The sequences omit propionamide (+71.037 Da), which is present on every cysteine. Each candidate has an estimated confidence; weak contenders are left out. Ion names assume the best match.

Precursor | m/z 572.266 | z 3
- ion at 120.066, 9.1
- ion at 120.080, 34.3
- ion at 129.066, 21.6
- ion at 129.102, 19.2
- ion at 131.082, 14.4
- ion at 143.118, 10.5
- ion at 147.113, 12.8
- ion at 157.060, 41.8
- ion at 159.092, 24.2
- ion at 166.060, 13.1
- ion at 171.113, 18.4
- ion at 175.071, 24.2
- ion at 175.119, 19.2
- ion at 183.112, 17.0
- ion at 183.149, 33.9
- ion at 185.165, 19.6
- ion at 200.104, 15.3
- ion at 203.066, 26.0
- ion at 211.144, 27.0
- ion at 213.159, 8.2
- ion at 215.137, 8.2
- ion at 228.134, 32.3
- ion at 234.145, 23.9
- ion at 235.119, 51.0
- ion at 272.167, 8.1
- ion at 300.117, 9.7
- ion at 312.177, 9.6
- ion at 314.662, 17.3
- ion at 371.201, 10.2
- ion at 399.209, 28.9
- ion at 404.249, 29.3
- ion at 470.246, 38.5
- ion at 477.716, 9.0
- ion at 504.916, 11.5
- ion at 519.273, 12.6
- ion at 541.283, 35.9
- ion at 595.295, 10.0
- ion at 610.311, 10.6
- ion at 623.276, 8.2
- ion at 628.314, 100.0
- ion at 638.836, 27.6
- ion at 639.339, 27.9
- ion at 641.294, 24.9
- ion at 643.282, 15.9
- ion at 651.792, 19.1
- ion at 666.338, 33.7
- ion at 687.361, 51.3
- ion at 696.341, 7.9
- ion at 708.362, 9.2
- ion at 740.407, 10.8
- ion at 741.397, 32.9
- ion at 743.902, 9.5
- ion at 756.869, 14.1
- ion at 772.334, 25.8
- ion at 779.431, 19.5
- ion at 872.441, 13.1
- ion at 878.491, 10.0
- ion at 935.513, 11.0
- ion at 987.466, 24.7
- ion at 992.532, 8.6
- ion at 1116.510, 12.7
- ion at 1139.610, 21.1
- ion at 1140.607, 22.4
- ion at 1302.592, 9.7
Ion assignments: W immonium at 159.09 | a(2) at 175.07 | y(1) at 175.12 | b(2) at 203.07 | b(3) at 300.12 | y(2) at 312.18 | y(6)(2+) at 314.66 | y(7)(2+) at 371.20 | y(3) at 399.21 | y(4) at 470.25 | y(13)(3+) at 504.92 | y(5) at 541.28 | y(6)-18 at 610.31 | y(6) at 628.31 | internal-PLWED at 641.29 | y(11)-17(2+) at 643.28 | y(11)(2+) at 651.79 | y(7) at 741.40 | y(13)(2+) at 756.87 | internal-PLWEDM at 772.33 | y(8) at 872.44 | y(9) at 987.47 | y(10) at 1116.51 | y(11) at 1302.59
Ranking:
- SDPLWEDMLSAASHR | 0.99
Modified residues: none
Formula: C73H111N21O25S
Matched intensity: 42%
Bonds covered: 13 of 14
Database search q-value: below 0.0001
Observed mass: 1713.776 Da

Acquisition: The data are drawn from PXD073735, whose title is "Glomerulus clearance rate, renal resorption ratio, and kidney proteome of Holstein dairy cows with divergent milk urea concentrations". Organism: Bos taurus. The sample: strain: German Holstein; material: kidney cortex and medulla; medium: total mixed ration, 15% crude protein. Proteolysis was carried out with trypsin. Data acquired on Q Exactive HF.